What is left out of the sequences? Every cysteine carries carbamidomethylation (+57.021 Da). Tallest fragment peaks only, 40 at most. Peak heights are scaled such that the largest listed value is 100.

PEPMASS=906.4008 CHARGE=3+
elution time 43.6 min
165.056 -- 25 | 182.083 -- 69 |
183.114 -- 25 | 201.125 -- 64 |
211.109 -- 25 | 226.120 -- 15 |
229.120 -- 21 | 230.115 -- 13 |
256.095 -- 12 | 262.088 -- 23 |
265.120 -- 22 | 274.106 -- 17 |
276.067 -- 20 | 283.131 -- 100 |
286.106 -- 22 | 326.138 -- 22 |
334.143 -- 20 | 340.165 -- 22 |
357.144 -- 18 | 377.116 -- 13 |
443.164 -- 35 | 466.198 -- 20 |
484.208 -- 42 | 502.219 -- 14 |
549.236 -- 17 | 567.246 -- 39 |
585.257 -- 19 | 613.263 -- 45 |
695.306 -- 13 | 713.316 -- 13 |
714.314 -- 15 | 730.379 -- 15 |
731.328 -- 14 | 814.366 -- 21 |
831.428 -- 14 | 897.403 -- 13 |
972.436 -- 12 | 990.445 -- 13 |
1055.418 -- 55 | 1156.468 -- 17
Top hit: EVDGTTQTTGIENSKTPQNSADCTY 0.90
Mods: only the fixed ones; Molecular formula: C109H173N31O48S; Precursor mass error: +1.3 ppm; Matched intensity: 75%; Backbone bonds with an ion: 9 of 24; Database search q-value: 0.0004; Observed mass: 2716.181 Da; Order taken from the database: E1-V2, D3-T5, T6-Q7, T8-G10, I11-K15, P17-D22
Ions assigned: 182.083 [y1]; 201.125 [a2]; 211.109 [b2-H2O]; 226.120 [PQ internal]; 229.120 [b2]; 230.115 [TQ internal]; 256.095 [DGT-H2O internal]; 262.088 [CT internal]; 265.120 [y2-H2O]; 274.106 [DGT internal]; 276.067 [DC internal]; 283.131 [y2]; 326.138 [b3-H2O]; 340.165 [PQN internal]; 377.116 [DCT internal]; 443.164 [y3]; 484.208 [b5-H2O]; 502.219 [b5]; 585.257 [b6-H2O]; 613.263 [PQNSAD internal]; 713.316 [b7-H2O]; 731.328 [b7]; 814.366 [b8-H2O]; 972.436 [b10-H2O]; 990.445 [b10]; 1055.418 [y9]; 1156.468 [y10]

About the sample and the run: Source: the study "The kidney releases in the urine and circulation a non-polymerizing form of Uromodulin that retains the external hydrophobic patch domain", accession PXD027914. The sample was sourced from Homo sapiens. Protein cleavage by chymotrypsin. Fragmentation was carried out by HCD.